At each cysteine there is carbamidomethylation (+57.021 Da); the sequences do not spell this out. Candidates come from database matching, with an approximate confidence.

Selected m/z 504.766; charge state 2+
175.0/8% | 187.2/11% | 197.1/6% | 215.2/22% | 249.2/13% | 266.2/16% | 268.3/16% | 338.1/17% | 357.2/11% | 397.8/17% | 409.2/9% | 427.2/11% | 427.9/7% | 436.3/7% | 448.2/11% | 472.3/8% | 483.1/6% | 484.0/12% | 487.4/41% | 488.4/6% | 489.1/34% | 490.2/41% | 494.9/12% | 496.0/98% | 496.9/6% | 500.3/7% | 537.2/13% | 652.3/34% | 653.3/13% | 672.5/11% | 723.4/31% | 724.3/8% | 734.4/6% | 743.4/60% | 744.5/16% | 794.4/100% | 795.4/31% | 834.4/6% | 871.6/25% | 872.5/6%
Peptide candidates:
1. LTAADQAYR 0.99
Modifications: none
Bond coverage: 8 of 8
Precursor neutral mass: 1007.517 Da
Order not shown by the fragments: none
Marked peaks: [(794.4, "y7"), (496.0, "prec-H2O++"), (652.3, "y5"), (795.4, "y7 iso1"), (723.4, "y6"), (215.2, "b2"), (338.1, "y2"), (397.8, "y7++"), (268.3, "b3-H2O"), (537.2, "y4"), (357.2, "b4"), (187.2, "a2"), (448.2, "y8++"), (409.2, "y3"), (472.3, "b5"), (175.0, "y1"), (724.3, "y6 iso1"), (834.4, "b8"), (197.1, "b2-H2O")]

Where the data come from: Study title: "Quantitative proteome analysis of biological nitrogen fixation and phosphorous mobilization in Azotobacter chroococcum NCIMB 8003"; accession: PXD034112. Label-free quantitative proteomics of the free-living diazotroph Azotobacter chroococcum grown under nitrogen-fixing (diazotrophic) and/or phosphorus-mobilizing conditions. Cells were sampled at matched growth and consumption rates to compare proteome changes between conditions. The dataset was later reanalysed to test how statistical methods affect functional enrichment. Digestion enzyme: trypsin. Mass spectrometer: Orbitrap Fusion. Fragmentation method: CID. Fragment tolerance: 0.5 m/z.